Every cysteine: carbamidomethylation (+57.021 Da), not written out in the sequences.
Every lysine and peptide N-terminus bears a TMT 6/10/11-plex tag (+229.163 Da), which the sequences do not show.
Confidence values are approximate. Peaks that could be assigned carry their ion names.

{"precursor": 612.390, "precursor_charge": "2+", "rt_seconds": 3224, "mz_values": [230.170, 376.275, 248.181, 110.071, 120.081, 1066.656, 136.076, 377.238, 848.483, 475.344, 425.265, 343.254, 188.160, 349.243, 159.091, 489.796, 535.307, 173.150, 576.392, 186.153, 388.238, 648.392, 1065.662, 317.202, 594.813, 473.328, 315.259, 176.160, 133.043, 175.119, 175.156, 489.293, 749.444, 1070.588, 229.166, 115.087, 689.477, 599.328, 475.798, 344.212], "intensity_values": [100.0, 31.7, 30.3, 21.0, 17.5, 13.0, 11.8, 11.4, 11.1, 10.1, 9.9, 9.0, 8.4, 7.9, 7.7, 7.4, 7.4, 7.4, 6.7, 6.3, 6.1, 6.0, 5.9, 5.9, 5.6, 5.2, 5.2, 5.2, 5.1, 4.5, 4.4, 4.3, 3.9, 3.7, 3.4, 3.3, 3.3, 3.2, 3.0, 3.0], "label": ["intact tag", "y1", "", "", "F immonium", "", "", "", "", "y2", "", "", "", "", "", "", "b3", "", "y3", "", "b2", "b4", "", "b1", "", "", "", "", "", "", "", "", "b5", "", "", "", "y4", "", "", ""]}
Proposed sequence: SAFLTVK, probability 99%
Chemical formula: C52[13C]8H100N10[15N]2O14; Monoisotopic mass: 1222.7691 Da; Explained intensity: 47%; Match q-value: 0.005; Observed mass: 1222.765 Da

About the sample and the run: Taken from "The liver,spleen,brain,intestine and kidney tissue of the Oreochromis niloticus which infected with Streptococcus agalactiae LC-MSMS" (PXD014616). Taxonomy: Oreochromis niloticus niloticus. Sample conditions: fraction: 10. Proteins were subjected to digestion with trypsin. Spectra were acquired by HCD fragmentation; the instrument was Q Exactive.